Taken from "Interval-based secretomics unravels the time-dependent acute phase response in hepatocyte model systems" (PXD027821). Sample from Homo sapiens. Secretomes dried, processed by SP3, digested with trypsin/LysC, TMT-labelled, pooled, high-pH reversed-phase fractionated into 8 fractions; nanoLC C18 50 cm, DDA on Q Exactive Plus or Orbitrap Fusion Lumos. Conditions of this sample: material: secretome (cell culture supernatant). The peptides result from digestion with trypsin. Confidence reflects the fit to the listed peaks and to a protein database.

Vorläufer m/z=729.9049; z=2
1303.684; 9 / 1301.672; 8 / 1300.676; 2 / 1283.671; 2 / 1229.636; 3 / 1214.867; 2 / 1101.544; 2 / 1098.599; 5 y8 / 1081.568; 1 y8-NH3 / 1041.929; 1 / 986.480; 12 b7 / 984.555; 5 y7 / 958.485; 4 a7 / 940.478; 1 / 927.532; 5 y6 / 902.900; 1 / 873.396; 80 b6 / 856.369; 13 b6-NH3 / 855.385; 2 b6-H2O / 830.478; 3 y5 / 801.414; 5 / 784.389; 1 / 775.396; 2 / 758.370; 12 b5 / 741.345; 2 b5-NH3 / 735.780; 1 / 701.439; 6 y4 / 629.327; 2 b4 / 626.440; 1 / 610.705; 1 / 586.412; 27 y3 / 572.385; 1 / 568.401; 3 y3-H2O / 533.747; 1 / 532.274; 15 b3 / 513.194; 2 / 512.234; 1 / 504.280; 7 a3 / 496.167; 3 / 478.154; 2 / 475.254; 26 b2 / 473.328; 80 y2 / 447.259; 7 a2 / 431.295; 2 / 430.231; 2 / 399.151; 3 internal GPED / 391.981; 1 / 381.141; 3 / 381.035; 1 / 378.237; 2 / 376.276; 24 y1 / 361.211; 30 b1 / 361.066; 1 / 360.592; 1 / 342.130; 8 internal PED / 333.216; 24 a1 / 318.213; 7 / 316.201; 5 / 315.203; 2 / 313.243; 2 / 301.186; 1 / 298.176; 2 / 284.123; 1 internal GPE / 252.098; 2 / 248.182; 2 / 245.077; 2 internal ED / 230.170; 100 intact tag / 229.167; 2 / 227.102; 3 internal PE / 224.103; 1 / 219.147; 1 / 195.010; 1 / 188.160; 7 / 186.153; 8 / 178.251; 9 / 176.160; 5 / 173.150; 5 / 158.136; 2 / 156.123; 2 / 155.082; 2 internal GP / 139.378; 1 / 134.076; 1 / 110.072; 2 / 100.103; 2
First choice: (tmt)-MNGPEDLPK(tmt) [0.99]
Modified residues: a TMT 6/10/11-plex tag on the N-terminus and a TMT 6/10/11-plex tag on K9 | Theoretical neutral mass: 1457.7954 Da | Precursor mass error: -0.1 ppm | Share of listed intensity explained: 78% | Bonds covered: 8 of 8 | Species: Homo sapiens | Measured neutral mass: 1457.795 Da | Order not shown by the fragments: none